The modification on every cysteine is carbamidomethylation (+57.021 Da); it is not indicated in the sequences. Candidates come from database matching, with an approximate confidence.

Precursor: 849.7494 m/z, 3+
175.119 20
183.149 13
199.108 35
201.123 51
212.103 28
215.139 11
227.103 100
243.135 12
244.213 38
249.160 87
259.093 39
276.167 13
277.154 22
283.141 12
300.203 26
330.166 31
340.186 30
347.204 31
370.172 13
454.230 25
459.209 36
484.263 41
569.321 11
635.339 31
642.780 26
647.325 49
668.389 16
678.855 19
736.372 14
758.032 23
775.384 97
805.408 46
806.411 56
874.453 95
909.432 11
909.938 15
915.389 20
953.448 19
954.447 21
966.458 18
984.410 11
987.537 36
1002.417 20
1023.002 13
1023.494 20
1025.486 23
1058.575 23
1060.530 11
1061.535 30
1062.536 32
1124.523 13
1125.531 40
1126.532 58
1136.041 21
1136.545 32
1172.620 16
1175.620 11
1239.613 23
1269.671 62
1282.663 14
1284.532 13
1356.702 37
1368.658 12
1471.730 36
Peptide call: YLPEINSCVDSPNALVQYHATR, probability 99%
Theoretical neutral mass: 2546.2224 Da; Precursor error: +1.6 ppm; Intensity explained: 58%; Bonds covered: 17 of 21; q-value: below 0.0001; Protein's organism: Entamoeba histolytica; Measured neutral mass: 2546.226 Da; Residues the ladder does not order: Y1-L2, P3-E4, S7-V9
Matched peaks: 227.10 (PE internal) | 775.38 (y(6)) | 874.45 (y(7)) | 249.16 (a(2)) | 1269.67 (y(11)) | 647.33 (y(5)) | 484.26 (y(4)) | 1356.70 (y(12)) | 987.54 (y(8)) | 1471.73 (y(13)) | 199.11 (PE-CO internal) | 1136.55 (b(20)++) | 347.20 (y(3)) | 635.34 (y(11)++) | 340.19 (LPE internal) | 212.10 (PN internal) | 454.23 (PEIN internal) | 1058.58 (y(9)) | 277.15 (b(2)) | 1136.04 (y(20)++) | 175.12 (y(1)) | 678.86 (y(12)++) | 966.46 (y(17)++) | 1172.62 (y(10)) | 909.94 (y(16)++ isotope) | 736.37 (y(13)++) | 276.17 (y(2)) | 370.17 (SPNA internal) | 1023.00 (y(18)++) | 283.14 (PNA internal) | 243.14 (EI internal) | 215.14 (EI-CO internal) | 909.43 (y(16)++)
Apparently also in the isolation window: SLEEITAM(ox)PEADFVK/2 at m/z 848.41, with 201.12 (b(2)) | 330.17 (b(3)) | 459.21 (b(4)) | 805.41 (y(7)) | 1124.52 (y(10))

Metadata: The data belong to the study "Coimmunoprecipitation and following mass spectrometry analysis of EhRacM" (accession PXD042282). In terms of species, the sample is from Entamoeba histolytica HM-1:IMSS. Recorded for this sample: strain: HM-1:IMSS; material: trophozoites; genotype: HA-EhRacM overexpression; treatment: DSP crosslinking; medium: BIS medium; extract: anti-HA co-immunoprecipitation eluate. Protease used: trypsin. Data acquired on Orbitrap Fusion Lumos.